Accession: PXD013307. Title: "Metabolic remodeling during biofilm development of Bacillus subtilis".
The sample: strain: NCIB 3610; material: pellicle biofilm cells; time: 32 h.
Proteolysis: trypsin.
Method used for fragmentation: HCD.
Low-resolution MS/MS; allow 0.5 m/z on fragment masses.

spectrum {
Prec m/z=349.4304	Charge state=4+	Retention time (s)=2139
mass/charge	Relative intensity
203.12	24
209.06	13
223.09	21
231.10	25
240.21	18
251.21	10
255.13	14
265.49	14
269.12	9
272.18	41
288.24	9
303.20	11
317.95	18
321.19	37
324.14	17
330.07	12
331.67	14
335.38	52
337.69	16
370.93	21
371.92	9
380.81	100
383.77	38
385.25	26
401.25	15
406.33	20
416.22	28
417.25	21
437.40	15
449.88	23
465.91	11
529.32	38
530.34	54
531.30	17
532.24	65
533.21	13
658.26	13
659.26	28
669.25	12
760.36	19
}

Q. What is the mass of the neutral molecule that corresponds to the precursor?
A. 1393.692 Da, obtained as 4 × (m/z − 1.00728).

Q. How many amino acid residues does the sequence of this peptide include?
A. Its length is 12 residues.

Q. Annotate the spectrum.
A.
y2: 272.18
y3: 385.25
y4: 532.24
y5: 669.25
y5²⁺: 335.38
y6²⁺: 370.93
y7²⁺: 406.33
y8²⁺: 449.88
y10³⁺: 383.77
y2-NH3: 255.13
y4 iso1: 533.21

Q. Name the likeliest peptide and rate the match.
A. DMHISAAHFIPR
Reliability: confident, 99%

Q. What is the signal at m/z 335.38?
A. What appears at m/z 335.38 is y5²⁺, namely the last 5 residues (HFIPR), charge 2+.

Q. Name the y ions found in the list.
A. y2, y3, y4, y5, y6, y7, y8 and y10.

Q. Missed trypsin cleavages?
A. Missed sites: 0.

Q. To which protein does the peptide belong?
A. 6-carboxy-5,6,7,8-tetrahydropterin synthase (queD, O31676), residues 20 to 31.